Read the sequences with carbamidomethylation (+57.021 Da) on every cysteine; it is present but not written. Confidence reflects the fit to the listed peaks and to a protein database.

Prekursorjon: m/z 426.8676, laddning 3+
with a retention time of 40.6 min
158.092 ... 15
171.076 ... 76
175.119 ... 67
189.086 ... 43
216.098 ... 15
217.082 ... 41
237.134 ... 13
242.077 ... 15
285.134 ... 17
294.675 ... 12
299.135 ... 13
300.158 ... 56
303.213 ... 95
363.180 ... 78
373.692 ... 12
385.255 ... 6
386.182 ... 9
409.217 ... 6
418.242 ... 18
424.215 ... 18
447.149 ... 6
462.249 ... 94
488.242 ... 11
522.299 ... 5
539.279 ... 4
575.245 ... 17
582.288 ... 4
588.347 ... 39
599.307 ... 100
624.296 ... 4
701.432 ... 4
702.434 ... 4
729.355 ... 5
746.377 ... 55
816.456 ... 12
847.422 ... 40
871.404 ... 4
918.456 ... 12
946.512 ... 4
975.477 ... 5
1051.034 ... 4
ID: TDSGATFHVGMR
Reliability: secure, 99%
Precursor error: -1.0 ppm
Explained intensity: 67%
Bonds covered: 9 of 11
Precursor neutral mass: 1277.581 Da
Fragment ions:
158.092 y1-NH3
175.119 y1
189.086 a2
216.098 int(SGA)
217.082 b2
237.134 int(HV)
285.134 int(FH)
300.158 y5++
363.180 y3
373.692 y6++
386.182 int(TFH)
424.215 y7++
462.249 y4
488.242 y9++
599.307 y5
729.355 y6-NH3
746.377 y6
847.422 y7
918.456 y8
975.477 y9

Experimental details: This sample is of Salmo salar origin. Atlantic salmon were fed a fishmeal control diet or diets with soybean meal and/or Candida utilis yeast to study distal intestine responses and plasma proteome changes. Plasma from four fish per diet (fishmeal, soybean meal, soybean meal plus 200 g/kg C. utilis, fishmeal plus 200 g/kg C. utilis) was sampled after 30 days of feeding and analysed by label-free proteomics. Sample details: material: blood plasma. Enzymatic digestion was performed using trypsin. Spectra from Q Exactive.